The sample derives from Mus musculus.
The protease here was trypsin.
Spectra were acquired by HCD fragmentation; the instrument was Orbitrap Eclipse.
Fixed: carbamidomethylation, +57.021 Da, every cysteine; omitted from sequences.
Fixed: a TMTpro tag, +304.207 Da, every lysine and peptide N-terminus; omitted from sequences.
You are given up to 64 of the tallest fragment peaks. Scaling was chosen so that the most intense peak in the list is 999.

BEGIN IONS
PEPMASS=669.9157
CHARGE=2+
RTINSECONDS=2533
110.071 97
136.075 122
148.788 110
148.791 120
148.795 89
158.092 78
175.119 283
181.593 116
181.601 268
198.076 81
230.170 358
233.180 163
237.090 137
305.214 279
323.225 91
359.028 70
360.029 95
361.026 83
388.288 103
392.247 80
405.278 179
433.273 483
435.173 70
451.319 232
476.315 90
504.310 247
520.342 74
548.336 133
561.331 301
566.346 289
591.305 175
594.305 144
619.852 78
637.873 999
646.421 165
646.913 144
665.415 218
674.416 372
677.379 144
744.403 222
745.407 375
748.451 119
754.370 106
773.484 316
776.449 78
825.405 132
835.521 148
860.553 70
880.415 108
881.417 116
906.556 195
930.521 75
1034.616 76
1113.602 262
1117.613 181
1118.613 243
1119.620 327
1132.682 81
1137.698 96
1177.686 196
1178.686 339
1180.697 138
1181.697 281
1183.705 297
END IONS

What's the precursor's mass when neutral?
1337.817 Da, found by subtracting 1.00728 from the m/z and multiplying the difference by 2.

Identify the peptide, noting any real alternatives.
* QAGLVS(fo)K (probable)

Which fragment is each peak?
433.27 = b1, 674.42 = b4, 773.48 = b5, 561.33 = b3, 566.35 = y2, 305.21 = tag ion, 504.31 = b2, 451.32 = y1, 665.42 = y3, 906.56 = y6, 405.28 = a1, 646.42 = a4, 835.52 = y5, 548.34 = y2-H2O, 476.32 = a2

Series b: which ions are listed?
b1, b2, b3, b4 and b5.